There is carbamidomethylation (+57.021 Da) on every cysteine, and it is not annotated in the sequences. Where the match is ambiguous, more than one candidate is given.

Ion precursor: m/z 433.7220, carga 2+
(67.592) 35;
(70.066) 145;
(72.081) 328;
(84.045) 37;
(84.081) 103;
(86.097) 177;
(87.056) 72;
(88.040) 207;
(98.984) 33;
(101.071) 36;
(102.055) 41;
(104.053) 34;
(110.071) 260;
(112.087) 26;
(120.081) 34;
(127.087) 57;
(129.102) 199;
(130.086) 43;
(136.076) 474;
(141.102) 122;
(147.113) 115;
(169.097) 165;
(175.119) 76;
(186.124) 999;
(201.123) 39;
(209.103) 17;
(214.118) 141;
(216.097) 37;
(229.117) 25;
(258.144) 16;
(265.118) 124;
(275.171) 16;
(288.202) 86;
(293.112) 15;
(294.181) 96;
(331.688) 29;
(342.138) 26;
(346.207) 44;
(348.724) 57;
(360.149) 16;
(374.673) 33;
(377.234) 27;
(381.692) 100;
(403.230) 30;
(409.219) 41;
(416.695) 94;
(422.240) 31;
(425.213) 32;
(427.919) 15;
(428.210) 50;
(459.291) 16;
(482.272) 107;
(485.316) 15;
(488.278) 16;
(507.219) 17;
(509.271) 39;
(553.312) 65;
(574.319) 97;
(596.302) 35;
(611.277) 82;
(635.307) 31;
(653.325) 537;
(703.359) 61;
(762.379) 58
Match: NVGSSQFK
Confidence in the match: 0.99
Modifications: none
Formula: C37H59N11O13
Calculated mass: 865.4294 Da
Intensity explained: 46%
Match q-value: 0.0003
Source protein: Pseudouridylate synthase 1 homolog (PUS1, Q9Y606)
Position in protein: 103-110
Species: Homo sapiens
Matched peaks: 72.081: V immonium; 84.045: Q-17 immonium; 84.081: K-17 immonium; 87.056: a(1); 101.071: Q immonium; 120.081: F immonium; 129.102: y(1)-18; 130.086: y(1)-17; 147.113: y(1); 186.124: a(2); 214.118: b(2); 216.097: int SQ; 294.181: y(2); 360.149: int GSSQ; 422.240: y(3); 509.271: y(4); 596.302: y(5); 653.325: y(6)

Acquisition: Organism(s): Homo sapiens. The sample: strain: M9-ENL1; material: cell lysate; extract: neutravidin pull-down with biotinylated micheliolide probe. The protein sample was treated with trypsin for digestion. Peptides were fragmented with HCD and the spectra were recorded on Q Exactive Plus.